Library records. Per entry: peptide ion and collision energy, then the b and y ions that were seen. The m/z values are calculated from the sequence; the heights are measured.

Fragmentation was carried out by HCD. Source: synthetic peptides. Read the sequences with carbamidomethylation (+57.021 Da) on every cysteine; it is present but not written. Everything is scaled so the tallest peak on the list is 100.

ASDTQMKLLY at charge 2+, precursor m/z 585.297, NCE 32
159.076	24	b2
182.081	100	y1
274.103	11	b3
295.165	27	y2
375.151	16	b4
381.676	3	b7²⁺
408.249	2	y3
438.218	3	b8²⁺
448.749	2	y7²⁺
503.210	19	b5
536.344	22	y4
634.250	27	b6
667.385	22	y5
762.345	20	b7
795.443	8	y6
875.429	81	b8
896.491	7	y7
988.513	20	b9
1011.518	7	y8
1098.550	2	y9

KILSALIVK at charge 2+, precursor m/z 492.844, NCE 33
147.113	28	y1
242.186	10	b2
246.181	27	y2
355.270	5	b3
359.265	14	y3
472.349	5	y4
513.340	8	b5
543.386	8	y5
626.424	23	b6
630.419	29	y6
739.508	16	b7
743.503	100	y7
838.576	5	b8
856.587	38	y8

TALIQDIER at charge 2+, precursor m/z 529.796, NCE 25
173.092	69	b2
175.119	6	y1
286.176	78	b3
304.162	5	y2
330.669	6	y5²⁺
387.211	10	y6²⁺
399.260	16	b4
417.246	7	y3
443.753	43	y7²⁺
479.272	5	y8²⁺
527.319	2	b5
532.273	28	y4
660.331	100	y5
773.415	65	y6
886.499	45	y7
957.536	3	y8

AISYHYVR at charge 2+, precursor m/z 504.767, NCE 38
175.119	24	y1
185.128	25	b2
272.160	7	b3
274.187	10	y2
287.658	43	y4²⁺
369.190	9	y5²⁺
412.706	14	y6²⁺
437.251	36	y3
469.248	3	y7²⁺
572.283	1	b5
574.310	51	y4
737.373	21	y5
824.405	100	y6
937.489	3	y7